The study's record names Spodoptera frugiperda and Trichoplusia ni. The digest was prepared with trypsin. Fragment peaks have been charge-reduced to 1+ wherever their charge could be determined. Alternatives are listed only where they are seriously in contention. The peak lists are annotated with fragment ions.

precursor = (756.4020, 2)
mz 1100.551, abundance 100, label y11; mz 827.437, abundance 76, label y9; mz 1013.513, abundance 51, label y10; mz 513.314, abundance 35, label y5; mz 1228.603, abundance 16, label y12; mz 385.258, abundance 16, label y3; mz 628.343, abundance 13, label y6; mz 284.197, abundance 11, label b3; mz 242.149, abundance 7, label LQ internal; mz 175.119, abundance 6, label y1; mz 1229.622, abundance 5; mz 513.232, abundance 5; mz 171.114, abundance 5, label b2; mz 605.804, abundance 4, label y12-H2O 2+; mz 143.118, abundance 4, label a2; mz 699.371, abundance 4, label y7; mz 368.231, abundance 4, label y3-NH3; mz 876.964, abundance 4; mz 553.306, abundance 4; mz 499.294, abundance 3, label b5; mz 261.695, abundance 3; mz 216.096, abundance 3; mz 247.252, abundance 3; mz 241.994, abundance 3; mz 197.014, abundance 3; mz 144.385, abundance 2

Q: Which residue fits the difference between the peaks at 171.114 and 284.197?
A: Gap of 113.083 observed, consistent with residue mass 113.084 for leucine or isoleucine (L/I).

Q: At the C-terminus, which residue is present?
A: Arginine (R).

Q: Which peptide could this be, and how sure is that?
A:
1. GLLQSWAGADGAPLR 0.99

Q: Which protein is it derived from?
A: Prolactin regulatory element-binding protein (LOC113501550, A0A7E5WDP1, Trichoplusia ni), residues 290 to 304.